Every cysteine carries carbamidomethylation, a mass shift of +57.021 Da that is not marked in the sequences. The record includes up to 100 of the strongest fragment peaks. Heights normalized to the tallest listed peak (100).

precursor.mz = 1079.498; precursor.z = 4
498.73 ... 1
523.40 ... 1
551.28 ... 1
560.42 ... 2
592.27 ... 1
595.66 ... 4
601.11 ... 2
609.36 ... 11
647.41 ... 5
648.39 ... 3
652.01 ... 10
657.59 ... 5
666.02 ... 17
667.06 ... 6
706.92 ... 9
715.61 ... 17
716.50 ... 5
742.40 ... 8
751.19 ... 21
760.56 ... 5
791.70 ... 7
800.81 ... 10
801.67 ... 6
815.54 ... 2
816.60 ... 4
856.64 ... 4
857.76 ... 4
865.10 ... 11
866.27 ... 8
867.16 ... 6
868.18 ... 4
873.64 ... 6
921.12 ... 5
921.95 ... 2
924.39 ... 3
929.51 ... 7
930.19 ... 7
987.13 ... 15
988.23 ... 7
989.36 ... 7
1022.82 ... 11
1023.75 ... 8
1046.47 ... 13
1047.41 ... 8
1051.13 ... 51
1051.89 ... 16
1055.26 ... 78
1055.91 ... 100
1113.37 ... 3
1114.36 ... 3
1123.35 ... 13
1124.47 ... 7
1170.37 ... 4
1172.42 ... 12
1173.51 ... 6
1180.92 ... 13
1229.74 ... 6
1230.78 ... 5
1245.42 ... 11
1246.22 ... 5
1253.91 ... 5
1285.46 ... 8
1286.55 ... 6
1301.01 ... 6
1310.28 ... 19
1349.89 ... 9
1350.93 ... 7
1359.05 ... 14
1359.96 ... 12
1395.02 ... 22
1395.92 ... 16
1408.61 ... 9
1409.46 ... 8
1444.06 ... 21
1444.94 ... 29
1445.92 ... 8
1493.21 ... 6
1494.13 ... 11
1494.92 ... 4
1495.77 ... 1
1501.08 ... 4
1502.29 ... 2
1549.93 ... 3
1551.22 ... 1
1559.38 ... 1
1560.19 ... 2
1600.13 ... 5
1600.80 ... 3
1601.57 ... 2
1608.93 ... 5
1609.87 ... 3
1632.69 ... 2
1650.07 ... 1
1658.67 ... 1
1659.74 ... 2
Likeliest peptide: CGSGPVHISGQHLVAVEEDAES(+79.97)EDEEEEDVKLLSISGKR
Estimated confidence: highly likely
Formula: C176H285N50O72PS
Calculated mass: 4313.9635 Da
Explained intensity: 38%
Protein match: Nucleophosmin (NPM1, P06748)
Protein's organism: Homo sapiens
Order not shown by the fragments: C1-H12, E21-K31, S34-R39
Peaks accounted for:
647.41,y6
760.56,y7
873.64,y8
1172.42,y20(2+)
1229.74,y21(2+)
1408.61,y24(2+)
1493.21,y26(2+)
1549.93,y27(2+)
609.36,b12(2+)
666.02,b13(2+)
715.61,b14(2+)
751.19,b15(2+)
800.81,b16(2+)
865.10,b17(2+)
929.51,b18(2+)
987.13,b19(2+)
1022.82,b20(2+)
1123.35,y20-H3PO4(2+)
1245.42,y22-H3PO4(2+)
1395.02,y25-H3PO4(2+)
1608.93,b30-H3PO4(2+)
1359.05,y23(2+) or y24-H3PO4(2+)
1444.06,y25(2+) or y26-H3PO4(2+)
1055.26,p-H3PO4(4+)

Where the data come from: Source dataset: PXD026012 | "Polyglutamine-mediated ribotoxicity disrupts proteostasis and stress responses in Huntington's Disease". The study covers Homo sapiens and Mus musculus. Polysome or detergent-resistant aggregate proteins precipitated with methanol-chloroform, reduced, alkylated and trypsin digested in urea. Peptides were separated by nanoLC on a C18 EASY-Spray column and analysed by data-dependent MS/MS on a Q Exactive Plus or Orbitrap Elite. Experimental condition: method: CID, ion trap MS/MS peak list (MaxQuant). The protein sample was treated with trypsin for digestion. Expect fragment mass errors of up to 0.5 m/z.